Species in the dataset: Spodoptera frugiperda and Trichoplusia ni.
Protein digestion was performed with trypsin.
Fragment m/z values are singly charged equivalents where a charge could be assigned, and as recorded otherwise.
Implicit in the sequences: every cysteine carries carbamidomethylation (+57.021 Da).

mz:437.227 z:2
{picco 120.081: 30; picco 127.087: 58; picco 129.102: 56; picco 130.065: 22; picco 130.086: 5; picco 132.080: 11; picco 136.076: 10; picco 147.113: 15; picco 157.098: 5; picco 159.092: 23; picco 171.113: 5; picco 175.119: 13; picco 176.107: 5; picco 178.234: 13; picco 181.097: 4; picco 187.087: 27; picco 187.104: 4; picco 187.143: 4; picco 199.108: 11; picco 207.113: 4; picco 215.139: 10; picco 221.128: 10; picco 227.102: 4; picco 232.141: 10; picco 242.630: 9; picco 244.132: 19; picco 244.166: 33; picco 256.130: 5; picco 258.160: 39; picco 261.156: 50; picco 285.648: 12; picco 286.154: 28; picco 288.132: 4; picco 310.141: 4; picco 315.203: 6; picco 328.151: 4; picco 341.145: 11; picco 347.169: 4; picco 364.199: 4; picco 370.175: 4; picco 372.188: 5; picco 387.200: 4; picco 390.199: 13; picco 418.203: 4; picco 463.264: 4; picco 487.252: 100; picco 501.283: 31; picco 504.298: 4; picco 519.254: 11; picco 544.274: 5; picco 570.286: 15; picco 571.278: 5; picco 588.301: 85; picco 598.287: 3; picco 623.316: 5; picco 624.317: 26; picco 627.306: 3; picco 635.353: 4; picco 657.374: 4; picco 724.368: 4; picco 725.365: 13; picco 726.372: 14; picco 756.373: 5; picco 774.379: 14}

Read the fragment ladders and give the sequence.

Precursor m/z = 437.227, charge = 2+, neutral mass = 872.439 Da.

y series (read from the C-terminus; start 19.018, water plus a proton):
y1 147.113: +128.095 = K
y2 261.156: +114.043 = N
y3 390.199: +129.043 = E
y4 487.252: +97.053 = P
y5 588.301: +101.049 = T
y6 774.379: +186.078 = W
Mass difference, last y ion to MH+: 99.07 = V

b ladder from the N-terminus, baseline proton = 1.007:
b2 286.154: +285.147 = a gap, perhaps E + R, or V + W
b3 387.200: +101.046 = T

The matching sequence is VWTPENK, which has a calculated mass of 872.439 Da.

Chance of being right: 0.99
Assignments: 147.113 y(1) | 261.156 y(2) | 390.199 y(3) | 487.252 y(4) | 244.132 y(4)++ | 588.301 y(5) | 774.379 y(6) | 286.154 b(2) | 387.200 b(3) | 129.102 y(1)-H2O | 130.086 y(1)-NH3 | 372.188 y(3)-H2O | 570.286 y(5)-H2O | 571.278 y(5)-NH3 | 285.648 y(5)-H2O++ | 756.373 y(6)-H2O | 258.160 a(2) | 171.113 int(TP-CO) | 181.097 int(TP-H2O) | 199.108 int(TP) | 227.102 int(PE) | 288.132 int(WT) | 310.141 int(TPE-H2O) | 328.151 int(TPE) | 341.145 int(PEN) | 159.092 immonium W